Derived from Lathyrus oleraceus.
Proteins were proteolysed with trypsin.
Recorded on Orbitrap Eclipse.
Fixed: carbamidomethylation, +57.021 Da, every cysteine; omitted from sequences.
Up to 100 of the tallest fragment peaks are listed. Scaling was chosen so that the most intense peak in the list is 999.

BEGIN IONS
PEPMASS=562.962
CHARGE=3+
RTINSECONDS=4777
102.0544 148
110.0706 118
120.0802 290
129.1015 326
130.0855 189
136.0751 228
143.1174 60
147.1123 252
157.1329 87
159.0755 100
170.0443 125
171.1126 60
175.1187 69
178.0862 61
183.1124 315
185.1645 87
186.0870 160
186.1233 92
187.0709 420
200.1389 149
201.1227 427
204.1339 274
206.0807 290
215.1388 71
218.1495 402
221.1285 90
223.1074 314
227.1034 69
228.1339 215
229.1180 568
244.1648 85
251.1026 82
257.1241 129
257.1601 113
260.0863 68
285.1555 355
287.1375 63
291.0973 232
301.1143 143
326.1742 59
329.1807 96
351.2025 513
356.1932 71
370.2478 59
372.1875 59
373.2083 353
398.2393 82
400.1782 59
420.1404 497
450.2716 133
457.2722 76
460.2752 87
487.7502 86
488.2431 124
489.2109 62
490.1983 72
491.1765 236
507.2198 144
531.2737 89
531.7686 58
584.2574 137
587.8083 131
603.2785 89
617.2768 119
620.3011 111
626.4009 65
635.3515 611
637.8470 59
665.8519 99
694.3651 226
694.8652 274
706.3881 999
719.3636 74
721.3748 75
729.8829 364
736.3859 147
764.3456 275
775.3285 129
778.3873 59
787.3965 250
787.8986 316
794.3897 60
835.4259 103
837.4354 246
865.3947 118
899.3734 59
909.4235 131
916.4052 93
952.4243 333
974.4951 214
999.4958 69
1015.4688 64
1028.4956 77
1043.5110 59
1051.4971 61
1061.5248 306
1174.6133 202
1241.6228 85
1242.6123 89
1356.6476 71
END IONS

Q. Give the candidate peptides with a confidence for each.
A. LDAGGVLSHTFELEAK
How sure: secure, 99%

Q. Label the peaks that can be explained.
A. b2 = 229.1180, a2 = 201.1227, y2 = 218.1495, y14^2 = 729.8829, int. AGGV = 285.1555, y1-18 = 129.1015, y15^2 M+1 = 787.8986, y9 = 1061.5248, imm(F) = 120.0802, y13^2 M+1 = 694.8652, y1 = 147.1123, y15^2 = 787.3965, y7 = 837.4354, y13^2 = 694.3651, y8 = 974.4951, y10 = 1174.6133, y1-17 = 130.0855, int. AGG = 186.0870, y2-18 = 200.1389, imm(E) = 102.0544, y6 = 736.3859, int. DAGG = 301.1143, y10^2 = 587.8083, imm(H) = 110.0706, y12^2 = 665.8519, y3-18 = 329.1807, y4 = 460.2752, y8^2 = 487.7502, y14-17^2 = 721.3748, y6-17 = 719.3636, y15-18^2 = 778.3873, y9-18 = 1043.5110